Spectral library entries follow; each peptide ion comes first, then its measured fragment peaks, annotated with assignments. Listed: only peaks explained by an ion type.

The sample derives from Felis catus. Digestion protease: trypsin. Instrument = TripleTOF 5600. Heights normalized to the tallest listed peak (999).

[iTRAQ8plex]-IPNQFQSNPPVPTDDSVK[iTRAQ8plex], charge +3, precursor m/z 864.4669
195.1129 = 53 int(PP)
212.1032 = 49 int(PN)
294.1798 = 148 int(PPV)
305.2117 = 142 intact tag
340.1577 = 141 int(PNQ)
390.2980 = 122 a1
418.2914 = 999 b1
451.3144 = 222 y1
487.2319 = 77 int(PNQF)
550.3851 = 52 y2
629.3860 = 81 b3
637.4215 = 124 y3
679.8851 = 93 y10(2+)
752.4320 = 69 y4
757.4655 = 54 b4
867.4698 = 55 y5
904.5239 = 52 b5
968.5032 = 46 y6
1032.5592 = 34 b6
1065.5876 = 276 y7
1233.6503 = 97 b8
1261.7026 = 59 y9
1358.7242 = 52 y10
Certainty: 99%

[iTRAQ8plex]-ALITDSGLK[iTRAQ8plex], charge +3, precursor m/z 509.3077
305.2104 = 502 intact tag
376.2438 = 893 b1
451.3182 = 999 y1
489.3350 = 614 b2
602.4263 = 142 b3
818.4907 = 98 b5
Certainty: 90%

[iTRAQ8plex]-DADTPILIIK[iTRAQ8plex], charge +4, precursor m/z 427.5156
183.1496 = 423 int(PI-CO)
187.0712 = 58 int(AD)
199.1797 = 140 int(IL-CO)
211.1449 = 332 int(PI)
227.1745 = 85 int(IL)
312.1909 = 53 int(TPI)
324.2281 = 332 int(PIL)
420.2358 = 999 b1
451.3145 = 977 y1
463.2905 = 47 a2
491.2692 = 270 b2
564.3985 = 365 y2
588.2824 = 61 b3-H2O
606.2998 = 972 b3
677.4860 = 62 y3
679.3551 = 74 a4
689.3339 = 505 b4-H2O
707.3516 = 464 b4
786.3841 = 66 b5-H2O
790.5812 = 51 y4
804.4018 = 62 b5
899.4692 = 53 b6-H2O
917.4753 = 86 b6
Certainty: 99%

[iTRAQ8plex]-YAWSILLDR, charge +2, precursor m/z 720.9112
159.0944 = 387 W immonium
175.1204 = 999 y1
305.2148 = 449 intact tag
440.2881 = 213 a1
468.2792 = 558 b1
539.3126 = 310 b2
629.4059 = 213 y5
716.4368 = 738 y6
725.4039 = 232 b3
812.4446 = 393 b4
902.5146 = 465 y7
973.5570 = 389 y8
Certainty: 99%

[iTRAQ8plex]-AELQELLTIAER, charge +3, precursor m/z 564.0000
102.0551 = 189 E immonium
175.1193 = 603 y1
358.1750 = 204 y3-NH3
376.2458 = 727 b1
488.2737 = 193 y4
505.2922 = 999 b2
589.3256 = 599 y5
618.3751 = 330 b3
702.4150 = 380 y6
746.4406 = 267 b4
875.4694 = 283 b5
Certainty: 90%